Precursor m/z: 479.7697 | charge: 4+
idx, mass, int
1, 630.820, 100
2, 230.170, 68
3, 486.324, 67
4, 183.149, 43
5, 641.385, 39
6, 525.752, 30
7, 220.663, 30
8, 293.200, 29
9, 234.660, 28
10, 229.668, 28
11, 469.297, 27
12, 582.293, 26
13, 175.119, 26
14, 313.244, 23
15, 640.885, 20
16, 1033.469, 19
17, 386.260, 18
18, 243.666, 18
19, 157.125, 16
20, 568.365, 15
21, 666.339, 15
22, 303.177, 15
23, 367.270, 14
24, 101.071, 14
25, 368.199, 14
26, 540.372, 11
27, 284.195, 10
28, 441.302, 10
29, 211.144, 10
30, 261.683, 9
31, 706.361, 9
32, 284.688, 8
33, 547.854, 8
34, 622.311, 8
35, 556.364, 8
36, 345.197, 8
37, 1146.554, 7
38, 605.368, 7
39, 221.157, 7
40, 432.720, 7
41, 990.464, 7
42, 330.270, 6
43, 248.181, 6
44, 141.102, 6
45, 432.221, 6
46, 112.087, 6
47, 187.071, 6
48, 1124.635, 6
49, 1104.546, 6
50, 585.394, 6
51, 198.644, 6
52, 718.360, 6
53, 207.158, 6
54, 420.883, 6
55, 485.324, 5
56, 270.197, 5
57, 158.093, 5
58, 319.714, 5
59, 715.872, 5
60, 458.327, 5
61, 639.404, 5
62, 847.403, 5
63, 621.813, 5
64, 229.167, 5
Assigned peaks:
ion	m/z
a1	101.071
imm R-NH3	112.087
y1-NH3	158.093
y1	175.119
int(PL-CO)	183.149
int(GE)	187.071
int(PL)	211.144
tag ion	230.170
b2-H2O 2+	234.660
b2 2+	243.666
b3-H2O 2+	284.195
b3-NH3 2+	284.688
b3 2+	293.200
y3	303.177
b4-H2O 2+	319.714
y6 2+	368.199
y11 3+	420.883
y4	432.221
y7 2+	432.720
a2	458.327
b2-NH3	469.297
b2	486.324
y9 2+	525.752
b3-NH3	568.365
y10 2+	582.293
b3	585.394
y11-H2O 2+	621.813
y11-NH3 2+	622.311
y11 2+	630.820
b4-NH3	639.404
y12 2+	666.339
y13 2+	715.872
y6-NH3	718.360
y7-NH3	847.403
y9-NH3	1033.469
y10-NH3	1146.554
ID: QK[+229.1629]VAPLGEEFREGAR
Estimated confidence: 0.99
Competing matches: n/a
Chemical formula: C81[13C]4H139N24[15N]O25
Monoisotopic mass: 1915.0478 Da
Mass error: +1.0 ppm
Intensity explained: 67%
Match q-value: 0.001
Protein match: Apolipoprotein A-I (APOA1, P15497)
Location: 140-154
Organism: Bos taurus
Order not fixed by the main ion series: Q1-K2, G7-E8, F10-R11, G13-A14

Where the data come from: Species of origin: Bos taurus. Conditions of this sample: material: serum. Proteolytic enzyme: trypsin. Acquired on Q Exactive.